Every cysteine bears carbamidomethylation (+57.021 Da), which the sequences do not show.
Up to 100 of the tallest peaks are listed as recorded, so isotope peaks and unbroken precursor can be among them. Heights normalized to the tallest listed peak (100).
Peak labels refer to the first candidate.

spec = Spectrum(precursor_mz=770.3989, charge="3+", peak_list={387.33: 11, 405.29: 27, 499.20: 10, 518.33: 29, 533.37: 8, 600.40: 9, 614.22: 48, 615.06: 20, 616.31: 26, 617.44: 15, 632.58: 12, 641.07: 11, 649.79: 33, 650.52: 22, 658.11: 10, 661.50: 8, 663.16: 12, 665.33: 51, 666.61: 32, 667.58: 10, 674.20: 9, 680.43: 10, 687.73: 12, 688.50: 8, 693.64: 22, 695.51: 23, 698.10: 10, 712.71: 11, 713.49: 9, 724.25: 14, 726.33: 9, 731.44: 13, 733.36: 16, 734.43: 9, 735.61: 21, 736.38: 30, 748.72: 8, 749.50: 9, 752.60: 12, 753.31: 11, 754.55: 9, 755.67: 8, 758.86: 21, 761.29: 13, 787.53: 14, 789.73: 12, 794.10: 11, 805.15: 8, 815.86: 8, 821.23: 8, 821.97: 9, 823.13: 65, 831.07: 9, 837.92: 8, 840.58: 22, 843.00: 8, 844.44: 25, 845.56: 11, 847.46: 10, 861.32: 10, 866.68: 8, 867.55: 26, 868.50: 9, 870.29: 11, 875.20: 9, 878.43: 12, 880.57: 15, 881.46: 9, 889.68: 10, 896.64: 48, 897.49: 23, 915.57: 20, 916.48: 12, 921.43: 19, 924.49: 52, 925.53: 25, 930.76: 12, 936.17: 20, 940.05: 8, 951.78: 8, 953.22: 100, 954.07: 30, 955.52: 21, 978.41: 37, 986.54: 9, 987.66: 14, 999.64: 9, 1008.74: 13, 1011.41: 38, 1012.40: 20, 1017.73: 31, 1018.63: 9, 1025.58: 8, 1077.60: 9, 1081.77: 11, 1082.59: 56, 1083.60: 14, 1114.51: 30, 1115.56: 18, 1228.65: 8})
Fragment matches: y3 (405.29), y4 (518.33), y5 (665.33), y6 (736.38), y7 (867.55), y8 (924.49), y9 (1011.41), y10 (1082.59), y13(2+) (698.10), y14(2+) (733.36), y16(2+) (847.46), y20(2+) (1081.77), b5 (616.31), b6 (731.44), b7 (844.44), b8 (915.57), b9 (986.54), b10 (1114.51), b11(2+) (614.22), b12(2+) (649.79), b13(2+) (693.64), b15(2+) (787.53), b16(2+) (823.13), b17(2+) (896.64), b18(2+) (953.22), y19(2+) or b19(2+) (1017.73), b7 iso1 (845.56), y7 iso1 (868.50), b8 iso1 (916.48), y8 iso1 (925.53), y9 iso1 (1012.40), y10 iso1 (1083.60), b10 iso1 (1115.56)
Ranked matches:
1. FQQLVDIAAQIASGMAFLEEK - 99%
Modified residues: none; Chemical formula: C104H165N25O32S; Matched intensity: 53%; Bonds covered: 15 of 20; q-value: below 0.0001; Residues the ladder does not order: Q2-V5, E19-K21

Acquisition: Species sampled: Magallana gigas. The sample: material: gill mitochondria; extract: phosphoprotein-enriched mitochondrial proteins. The protease used was trypsin. Fragment tolerance: 0.5 m/z.